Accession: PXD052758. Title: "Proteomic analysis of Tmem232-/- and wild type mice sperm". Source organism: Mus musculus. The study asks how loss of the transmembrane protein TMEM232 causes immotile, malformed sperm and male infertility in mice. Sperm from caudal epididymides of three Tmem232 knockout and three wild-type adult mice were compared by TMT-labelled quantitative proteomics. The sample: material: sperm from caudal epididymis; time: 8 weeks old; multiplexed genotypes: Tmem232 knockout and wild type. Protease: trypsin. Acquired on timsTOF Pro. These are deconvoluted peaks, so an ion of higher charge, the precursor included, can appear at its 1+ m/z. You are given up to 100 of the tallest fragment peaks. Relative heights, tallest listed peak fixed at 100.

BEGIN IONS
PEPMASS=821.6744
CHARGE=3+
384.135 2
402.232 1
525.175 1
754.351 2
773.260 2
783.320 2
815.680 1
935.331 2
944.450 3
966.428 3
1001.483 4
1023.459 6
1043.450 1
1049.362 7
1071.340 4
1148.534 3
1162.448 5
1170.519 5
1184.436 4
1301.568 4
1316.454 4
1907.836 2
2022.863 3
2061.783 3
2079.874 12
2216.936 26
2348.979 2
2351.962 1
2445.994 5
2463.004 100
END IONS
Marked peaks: 402.232 y4, 966.428 y9, 1023.459 y10 +G, 1170.519 y11 +F, 1301.568 y12 +M, 1907.836 y17, 2022.863 y18 +D, 2079.874 y19 +G, 2216.936 y20 +H, 384.135 b3 +DMH, 935.331 b8, 1049.362 b9 +N, 1162.448 b10 +I, 2061.783 b18, 815.680 parent-H2O(3+), 2463.004 parent
Sequence: DMHGDSEYNIMFGPDIC[Carbamidomethyl]GPGTK with a sodium ion in place of a proton (+21.982 Da) (unlocalised), 90%
Protein's organism: Mus musculus
Observed mass: 2462.001 Da